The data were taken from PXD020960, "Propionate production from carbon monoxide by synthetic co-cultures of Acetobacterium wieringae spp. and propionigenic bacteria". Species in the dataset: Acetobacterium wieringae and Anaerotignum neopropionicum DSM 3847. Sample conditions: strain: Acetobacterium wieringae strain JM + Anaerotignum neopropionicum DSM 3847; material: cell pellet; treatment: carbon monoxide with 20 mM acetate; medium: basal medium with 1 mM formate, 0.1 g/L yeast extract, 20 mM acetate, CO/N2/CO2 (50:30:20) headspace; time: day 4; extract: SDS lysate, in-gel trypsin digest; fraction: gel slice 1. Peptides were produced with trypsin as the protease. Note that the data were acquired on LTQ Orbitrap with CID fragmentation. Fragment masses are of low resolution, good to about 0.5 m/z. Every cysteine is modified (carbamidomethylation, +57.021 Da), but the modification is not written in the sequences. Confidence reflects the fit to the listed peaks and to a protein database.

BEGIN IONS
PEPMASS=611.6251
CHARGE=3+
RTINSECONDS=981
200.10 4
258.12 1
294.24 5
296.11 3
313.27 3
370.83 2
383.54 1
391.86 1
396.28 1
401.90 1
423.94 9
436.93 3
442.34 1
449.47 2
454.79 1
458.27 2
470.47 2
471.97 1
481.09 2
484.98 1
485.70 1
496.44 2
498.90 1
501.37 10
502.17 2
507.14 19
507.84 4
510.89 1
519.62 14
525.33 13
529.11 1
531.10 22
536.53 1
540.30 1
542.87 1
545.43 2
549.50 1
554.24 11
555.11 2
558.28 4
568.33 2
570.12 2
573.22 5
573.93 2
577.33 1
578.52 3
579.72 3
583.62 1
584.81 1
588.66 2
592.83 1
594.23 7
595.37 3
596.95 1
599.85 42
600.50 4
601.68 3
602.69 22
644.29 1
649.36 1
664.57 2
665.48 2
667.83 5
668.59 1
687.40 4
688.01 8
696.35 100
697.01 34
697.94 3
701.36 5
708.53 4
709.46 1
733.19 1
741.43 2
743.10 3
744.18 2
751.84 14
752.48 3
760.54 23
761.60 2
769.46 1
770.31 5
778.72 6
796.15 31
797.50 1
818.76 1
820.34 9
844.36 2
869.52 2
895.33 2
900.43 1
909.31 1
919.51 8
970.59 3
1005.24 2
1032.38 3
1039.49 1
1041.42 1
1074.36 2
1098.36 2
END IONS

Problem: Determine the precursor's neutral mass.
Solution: 1831.853 Da. Working: subtract the proton mass 1.00728 from the m/z, then multiply by 3.

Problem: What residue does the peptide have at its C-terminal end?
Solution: K, that is, lysine.

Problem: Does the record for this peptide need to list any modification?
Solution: Modified: yes (oxidation on M11).

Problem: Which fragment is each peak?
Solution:
294.24 → y2
296.11 → b3-H2O
501.37 → y13-H2O+++
525.33 → y14-H2O+++ or y14-NH3+++
531.10 → y14+++
554.24 → y9++
594.23 → y5
667.83 → y11++
696.35 → y12++
741.43 → y6
751.84 → y13-NH3++ or y13-H2O++
760.54 → y13++
770.31 → b14++
796.15 → y14++
970.59 → y8

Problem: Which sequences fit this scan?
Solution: ELAQGNLHTQM[Oxidation]QGDFK
Probability: 99%
Other contenders: none